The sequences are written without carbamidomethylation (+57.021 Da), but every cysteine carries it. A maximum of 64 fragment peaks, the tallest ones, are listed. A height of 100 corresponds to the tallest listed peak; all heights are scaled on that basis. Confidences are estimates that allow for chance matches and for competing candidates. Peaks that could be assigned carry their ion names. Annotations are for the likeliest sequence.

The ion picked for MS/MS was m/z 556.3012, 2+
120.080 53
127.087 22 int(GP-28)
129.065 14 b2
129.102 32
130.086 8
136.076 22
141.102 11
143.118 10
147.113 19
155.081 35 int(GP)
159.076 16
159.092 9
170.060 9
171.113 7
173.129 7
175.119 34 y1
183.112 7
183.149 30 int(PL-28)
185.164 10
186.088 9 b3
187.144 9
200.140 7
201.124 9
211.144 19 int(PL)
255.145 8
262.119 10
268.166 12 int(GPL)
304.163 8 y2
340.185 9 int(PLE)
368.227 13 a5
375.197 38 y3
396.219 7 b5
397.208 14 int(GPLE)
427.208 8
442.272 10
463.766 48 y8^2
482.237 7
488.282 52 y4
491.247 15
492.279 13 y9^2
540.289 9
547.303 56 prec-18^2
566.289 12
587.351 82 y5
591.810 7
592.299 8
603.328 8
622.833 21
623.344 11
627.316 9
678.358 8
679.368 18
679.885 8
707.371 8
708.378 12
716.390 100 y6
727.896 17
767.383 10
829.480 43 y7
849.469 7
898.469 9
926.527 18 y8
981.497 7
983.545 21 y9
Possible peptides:
#1 GAGPLEVLAER | 90%
Monoisotopic mass: 1110.6033 Da
Matched intensity: 59%
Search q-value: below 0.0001
Protein match: [F-actin]-monooxygenase MICAL1 (Mical1, A0A9J7JDS3)
Protein's organism: Cricetulus griseus
Measured neutral mass: 1110.588 Da

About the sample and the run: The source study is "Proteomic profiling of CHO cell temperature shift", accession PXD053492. Biological source: Cricetulus griseus. Sample conditions: strain: CHO-K1 (monoclonal antibody producing); material: cells; medium: SFM-II; treatment: 37 °C (no shift). Peptides were produced with trypsin as the protease. Spectra from Orbitrap Eclipse, fragmentation method HCD.